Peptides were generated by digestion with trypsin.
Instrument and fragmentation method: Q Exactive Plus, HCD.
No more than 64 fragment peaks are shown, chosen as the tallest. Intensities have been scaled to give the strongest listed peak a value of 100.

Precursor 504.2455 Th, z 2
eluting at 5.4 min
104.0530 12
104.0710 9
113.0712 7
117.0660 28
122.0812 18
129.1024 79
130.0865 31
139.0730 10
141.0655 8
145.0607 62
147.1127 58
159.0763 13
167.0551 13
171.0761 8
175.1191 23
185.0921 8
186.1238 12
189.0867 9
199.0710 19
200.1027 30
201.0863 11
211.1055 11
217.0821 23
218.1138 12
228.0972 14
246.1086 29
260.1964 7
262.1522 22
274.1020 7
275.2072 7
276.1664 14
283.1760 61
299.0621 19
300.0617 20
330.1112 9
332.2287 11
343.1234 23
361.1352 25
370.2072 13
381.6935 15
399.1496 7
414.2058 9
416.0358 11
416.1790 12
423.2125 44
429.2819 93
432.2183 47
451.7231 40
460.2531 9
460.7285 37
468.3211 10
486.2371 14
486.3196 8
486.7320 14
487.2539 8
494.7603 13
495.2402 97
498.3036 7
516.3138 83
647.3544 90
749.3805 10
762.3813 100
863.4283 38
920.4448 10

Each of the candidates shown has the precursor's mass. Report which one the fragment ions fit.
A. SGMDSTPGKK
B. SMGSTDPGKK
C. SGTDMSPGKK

Option: C; peptide: SGTDMSPGKK.

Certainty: high
Annotation:
y1: 147.1127
y2: 275.2072
y3: 332.2287
y4: 429.2819
y5: 516.3138
y6: 647.3544
y7: 762.3813
y7++: 381.6935
y8: 863.4283
y8++: 432.2183
y9: 920.4448
y9++: 460.7285
b2: 145.0607
b3: 246.1086
b4: 361.1352
y1-H2O: 129.1024
y1-NH3: 130.0865
y5-H2O: 498.3036
y8-H2O++: 423.2125
y9-H2O++: 451.7231
b3-H2O: 228.0972
b4-H2O: 343.1234
a2: 117.0660
a3: 218.1138
prec-H2O++: 495.2402
int(GT-H2O): 141.0655
int(GT): 159.0763
int(SP): 185.0921
int(GK): 186.1238
int(TD-CO): 189.0867
int(TD-H2O): 199.0710
int(TD): 217.0821
int(GTD): 274.1020
int(PGK): 283.1760
int(SPGK): 370.2072
M immonium: 104.0530